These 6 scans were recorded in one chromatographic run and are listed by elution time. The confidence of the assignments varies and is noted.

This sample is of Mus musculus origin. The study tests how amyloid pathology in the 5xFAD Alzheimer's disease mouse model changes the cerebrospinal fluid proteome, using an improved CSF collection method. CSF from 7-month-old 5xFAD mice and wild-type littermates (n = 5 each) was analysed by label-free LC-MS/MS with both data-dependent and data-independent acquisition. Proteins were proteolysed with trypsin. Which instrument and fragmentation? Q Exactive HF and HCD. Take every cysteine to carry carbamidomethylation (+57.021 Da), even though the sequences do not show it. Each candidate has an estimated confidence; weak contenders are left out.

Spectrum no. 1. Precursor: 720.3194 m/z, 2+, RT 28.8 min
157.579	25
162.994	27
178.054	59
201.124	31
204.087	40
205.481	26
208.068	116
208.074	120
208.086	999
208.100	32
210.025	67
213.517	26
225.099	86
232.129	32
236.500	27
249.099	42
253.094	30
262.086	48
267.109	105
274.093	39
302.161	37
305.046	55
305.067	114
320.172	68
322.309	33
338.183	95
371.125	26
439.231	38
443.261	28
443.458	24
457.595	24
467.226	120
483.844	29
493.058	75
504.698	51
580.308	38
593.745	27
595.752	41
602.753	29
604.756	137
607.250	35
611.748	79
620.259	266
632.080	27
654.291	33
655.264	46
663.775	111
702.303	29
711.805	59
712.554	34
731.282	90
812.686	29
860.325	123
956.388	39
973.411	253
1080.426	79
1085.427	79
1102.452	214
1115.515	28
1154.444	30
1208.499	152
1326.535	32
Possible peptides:
1. ISHELESSSSEVN and a sodium ion in place of a proton (+21.982 Da), position not fixed by the fragments (fairly high, 90%)
Protein: Osteopontin (Spp1, P10923); Protein positions: 282-294; Species: Mus musculus
Annotation: y11^2 620.259, y9 973.411, y10 1102.452, b11 1208.499, b11^2 604.756, y8 860.325, b4 467.226, y12^2 663.775, int. HE 267.109, b3 338.183, y7 731.282, int. SH 225.099, y10-NH3 1085.427, y11-NH3^2 611.748, b3-H2O 320.172, precursor-NH3^2 711.805, y12-NH3^2 655.264, int. HE-H2O 249.099, b11-H2O^2 595.752, y9-NH3 956.388, b5 580.308, a4 439.231, b12^2 654.291, y2 232.129, y12 1326.535, b2 201.124

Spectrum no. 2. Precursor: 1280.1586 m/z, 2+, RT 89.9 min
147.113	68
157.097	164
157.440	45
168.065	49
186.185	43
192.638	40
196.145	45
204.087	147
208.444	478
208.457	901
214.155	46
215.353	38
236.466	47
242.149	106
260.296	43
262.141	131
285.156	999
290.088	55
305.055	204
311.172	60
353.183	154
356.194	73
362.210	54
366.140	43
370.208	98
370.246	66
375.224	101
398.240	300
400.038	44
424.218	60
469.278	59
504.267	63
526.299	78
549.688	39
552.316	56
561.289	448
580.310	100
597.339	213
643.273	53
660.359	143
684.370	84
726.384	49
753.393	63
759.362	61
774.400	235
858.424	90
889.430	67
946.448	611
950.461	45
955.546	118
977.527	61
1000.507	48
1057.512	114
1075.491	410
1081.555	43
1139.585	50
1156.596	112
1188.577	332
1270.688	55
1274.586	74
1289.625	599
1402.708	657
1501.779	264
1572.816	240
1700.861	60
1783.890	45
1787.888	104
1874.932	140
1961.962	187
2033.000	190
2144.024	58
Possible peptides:
1. GVQIQASSSQAVLTLEGDNVGELDK selected as M+1 (high, 99%)
Calculated monoisotopic mass: 2557.2871 Da; Cleavages seen: 22 of 24; Protein: Calsyntenin-1 (Clstn1, Q9EPL2); Protein positions: 576-600; Species: Mus musculus; Order not shown by the fragments: G1-V2
Annotation: b3 285.156, y13 1402.708, y9 946.448, y12 1289.625, y5 561.289, y10 1075.491, y11 1188.577, b4 398.240, y14 1501.779, y15 1572.816, y7 774.400, b6 597.339, y20 2033.000, y19 1961.962, b2 157.097, y6 660.359, y18 1874.932, y2 262.141, b12 1156.596, int. QI 242.149, y3 375.224, b6-NH3 580.310, int. QIQ 370.208, b7 684.370, b5 526.299, y1 147.113, y8 889.430, a4 370.246, y4 504.267, b8-H2O 753.393, y16 1700.861, int. VQIQ 469.278, y21-NH3 2144.024, int. QI-CO 214.155

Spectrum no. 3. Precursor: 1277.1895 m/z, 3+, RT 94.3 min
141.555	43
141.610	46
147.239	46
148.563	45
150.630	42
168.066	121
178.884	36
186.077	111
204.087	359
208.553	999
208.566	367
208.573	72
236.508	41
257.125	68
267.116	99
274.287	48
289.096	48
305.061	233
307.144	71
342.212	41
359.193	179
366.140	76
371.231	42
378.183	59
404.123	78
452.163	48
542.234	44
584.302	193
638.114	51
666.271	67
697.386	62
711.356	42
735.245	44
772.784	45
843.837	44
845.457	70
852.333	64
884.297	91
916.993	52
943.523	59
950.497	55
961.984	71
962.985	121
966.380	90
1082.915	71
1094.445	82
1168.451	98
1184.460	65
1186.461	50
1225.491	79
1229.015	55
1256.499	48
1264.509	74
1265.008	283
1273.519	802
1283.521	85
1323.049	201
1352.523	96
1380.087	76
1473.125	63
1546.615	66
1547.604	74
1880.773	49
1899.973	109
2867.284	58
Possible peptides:
1. MYCGADGEWLVPIGNCLCNAGHEEQNGECQACK selected as M+2 (fairly high, 90%)
Calculated monoisotopic mass: 3826.5361 Da; Cleavages seen: 13 of 32; Protein: Ephrin type-A receptor 4 (Epha4, Q03137); Protein positions: 245-277; Species: Mus musculus; Order not shown by the fragments: M1-E8, W9-L10, P12-I13, G14-N15, C16-A20, G21-H22, G27-E28, C29-Q30, C32-K33
Annotation: y22^2 1273.519, y22-NH3^2 1265.008, y23^2 1323.049, a2 267.116, y20^2 1168.451, y11 1352.523, b8 884.297, y8 966.380, y9 1094.445, int. CGAD 404.123, b11-H2O 1264.509, y18^2 1082.915, y2 307.144, y5 666.271, y13 1546.615, y7 852.333, y3 378.183, int. CGA 289.096, int. YCGA 452.163

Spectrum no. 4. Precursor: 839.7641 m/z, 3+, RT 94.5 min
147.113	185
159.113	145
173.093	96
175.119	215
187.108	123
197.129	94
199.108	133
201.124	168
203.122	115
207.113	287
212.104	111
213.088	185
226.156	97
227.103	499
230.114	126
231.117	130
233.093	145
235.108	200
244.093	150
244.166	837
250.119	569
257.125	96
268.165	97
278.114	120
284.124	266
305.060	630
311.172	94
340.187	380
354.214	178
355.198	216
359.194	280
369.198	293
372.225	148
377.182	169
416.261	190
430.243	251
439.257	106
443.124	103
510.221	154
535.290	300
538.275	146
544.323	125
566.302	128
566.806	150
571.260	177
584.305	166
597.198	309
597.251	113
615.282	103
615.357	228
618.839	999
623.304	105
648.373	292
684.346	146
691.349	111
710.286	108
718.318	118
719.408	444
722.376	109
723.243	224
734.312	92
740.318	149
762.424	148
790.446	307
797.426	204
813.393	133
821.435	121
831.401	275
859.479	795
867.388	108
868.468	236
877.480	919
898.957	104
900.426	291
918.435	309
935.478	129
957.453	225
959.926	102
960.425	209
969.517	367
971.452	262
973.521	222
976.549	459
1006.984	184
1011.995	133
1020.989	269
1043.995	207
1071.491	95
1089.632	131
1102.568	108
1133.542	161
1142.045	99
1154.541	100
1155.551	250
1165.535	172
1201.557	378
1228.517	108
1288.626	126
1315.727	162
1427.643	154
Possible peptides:
1. VMASGSGQLSPADPELVSAALYQPK selected as M+1 (high, 99%)
Calculated monoisotopic mass: 2515.2628 Da; Cleavages seen: 15 of 24; Protein: Prepronociceptin (Pnoc, Q64387); Protein positions: 64-88; Species: Mus musculus; Order not shown by the fragments: V1-M2, A3-Q8, P11-D13, P14-E15
Annotation: y8 877.480, y2 244.166, y9 976.549, y6 719.408, int. PEL 340.187, b13 1201.557, b10 918.435, y7 790.446, y4 535.290, y5 648.373, b10-H2O 900.426, b9 831.401, int. PAD 284.124, y3-NH3 355.198, y1 147.113, y3-H2O 354.214, y12 1315.727, b15 1427.643, int. PADPE 510.221, y3 372.225, b9-H2O 813.393, y10 1089.632, b2 231.117, int. SAA 230.114, b8 718.318, a2 203.122, int. SAA-H2O 212.104, int. PELV 439.257, int. PADPEL 623.304, y2-H2O 226.156

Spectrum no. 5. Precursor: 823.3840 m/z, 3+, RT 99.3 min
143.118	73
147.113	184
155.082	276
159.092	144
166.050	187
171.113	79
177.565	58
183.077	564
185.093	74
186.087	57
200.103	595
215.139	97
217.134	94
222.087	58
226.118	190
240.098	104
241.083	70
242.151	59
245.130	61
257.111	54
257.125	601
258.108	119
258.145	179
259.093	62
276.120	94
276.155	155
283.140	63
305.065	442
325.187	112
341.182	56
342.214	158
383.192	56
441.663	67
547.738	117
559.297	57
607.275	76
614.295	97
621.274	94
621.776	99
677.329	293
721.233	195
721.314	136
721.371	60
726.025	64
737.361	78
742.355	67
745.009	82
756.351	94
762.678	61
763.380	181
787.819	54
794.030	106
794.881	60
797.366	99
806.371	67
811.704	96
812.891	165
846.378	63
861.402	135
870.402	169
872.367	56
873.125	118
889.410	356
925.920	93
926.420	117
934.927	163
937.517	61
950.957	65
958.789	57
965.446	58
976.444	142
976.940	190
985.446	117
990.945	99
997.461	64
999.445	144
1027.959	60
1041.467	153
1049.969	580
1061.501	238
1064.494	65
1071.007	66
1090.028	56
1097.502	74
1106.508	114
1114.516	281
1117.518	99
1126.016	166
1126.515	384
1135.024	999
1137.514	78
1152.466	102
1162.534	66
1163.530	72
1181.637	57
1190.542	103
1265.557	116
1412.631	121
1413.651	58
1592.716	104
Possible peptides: none found

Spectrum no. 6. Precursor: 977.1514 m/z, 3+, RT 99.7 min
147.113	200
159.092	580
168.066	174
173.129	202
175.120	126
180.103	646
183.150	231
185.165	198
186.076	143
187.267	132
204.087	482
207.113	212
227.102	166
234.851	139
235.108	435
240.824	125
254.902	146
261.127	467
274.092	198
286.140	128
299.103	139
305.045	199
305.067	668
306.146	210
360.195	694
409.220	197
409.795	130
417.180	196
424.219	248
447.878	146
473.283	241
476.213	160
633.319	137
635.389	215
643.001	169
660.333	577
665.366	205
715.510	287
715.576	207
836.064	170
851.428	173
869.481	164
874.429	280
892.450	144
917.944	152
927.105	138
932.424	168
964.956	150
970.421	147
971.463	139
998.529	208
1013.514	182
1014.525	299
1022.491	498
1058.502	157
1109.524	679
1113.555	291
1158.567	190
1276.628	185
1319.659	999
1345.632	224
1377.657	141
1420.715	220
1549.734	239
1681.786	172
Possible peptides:
1. AYATSPTSITVTWETPLSGNGEIQNYK selected as M+1 (fairly high, 90%)
Calculated monoisotopic mass: 2927.4189 Da; Cleavages seen: 12 of 26; Protein: Neogenin (Neo1, P97798); Protein positions: 578-604; Species: Mus musculus; Order not shown by the fragments: A1-Y2, T4-I9, T10-W13, P16-L17, G19-N20, G21-E22, I23-Q24, N25-Y26
Annotation: y12 1319.659, y10 1109.524, imm. W 159.092, y12^2 660.333, y9 1022.491, b2 235.108, b9-H2O 874.429, y3 424.219, y14 1549.734, y13 1420.715, a2 207.113, b3 306.146, y5 665.366, y1 147.113, int. TWE 417.180, y7 851.428, b5-H2O 476.213, b9 892.450, int. TSP 286.140